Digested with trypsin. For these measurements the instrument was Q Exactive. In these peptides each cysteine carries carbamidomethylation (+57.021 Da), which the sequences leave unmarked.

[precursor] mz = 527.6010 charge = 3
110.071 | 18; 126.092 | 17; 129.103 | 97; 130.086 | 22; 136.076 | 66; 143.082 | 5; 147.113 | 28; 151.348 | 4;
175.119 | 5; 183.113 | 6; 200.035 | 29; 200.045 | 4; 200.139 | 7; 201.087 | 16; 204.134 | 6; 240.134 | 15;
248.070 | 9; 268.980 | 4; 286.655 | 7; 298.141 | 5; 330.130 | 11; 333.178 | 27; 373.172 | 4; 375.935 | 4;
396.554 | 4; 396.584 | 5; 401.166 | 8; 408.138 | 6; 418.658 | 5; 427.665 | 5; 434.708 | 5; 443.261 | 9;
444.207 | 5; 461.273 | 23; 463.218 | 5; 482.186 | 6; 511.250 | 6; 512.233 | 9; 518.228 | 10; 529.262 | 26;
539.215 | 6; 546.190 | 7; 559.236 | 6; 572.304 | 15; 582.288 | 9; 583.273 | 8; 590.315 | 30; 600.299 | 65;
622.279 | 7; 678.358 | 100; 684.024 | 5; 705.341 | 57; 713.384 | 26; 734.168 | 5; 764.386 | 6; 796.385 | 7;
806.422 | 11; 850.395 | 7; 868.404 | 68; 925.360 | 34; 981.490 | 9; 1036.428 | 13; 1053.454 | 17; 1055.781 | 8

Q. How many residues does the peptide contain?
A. Peptide length = 14 residues.

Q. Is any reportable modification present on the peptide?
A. Yes, modified as follows: deamidation on N9.

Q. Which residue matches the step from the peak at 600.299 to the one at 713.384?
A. Peak-to-peak difference 113.085; matches leucine or isoleucine (L/I), residue mass 113.084.

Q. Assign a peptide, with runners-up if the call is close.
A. {"KAAEEALYN[+0.9840]EKGEK": "99%"}

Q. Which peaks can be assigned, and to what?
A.
129.10,y1-H2O
868.40,y7
136.08,imm(Y)
600.30,b6
705.34,y6
590.32,y5
147.11,y1
333.18,y3
529.26,b5
713.38,b7
461.27,y4
130.09,y1-NH3
201.09,int AE
572.30,y5-H2O
330.13,int AEE
582.29,b6-H2O
981.49,y8
443.26,y4-H2O
512.23,b5-NH3
401.17,int AAEE
583.27,b6-NH3
200.14,b2
850.40,y7-H2O
286.66,y5-H2O++
511.25,b5-H2O
183.11,b2-NH3
408.14,int YN[+0.9840]E
143.08,int AA
434.71,y7++
444.21,int EKGE
463.22,int ALYN[+0.9840]
373.17,int N[+0.9840]EK

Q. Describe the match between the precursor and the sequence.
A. Theory gives m/z 527.5983; the error is then +5.2 ppm.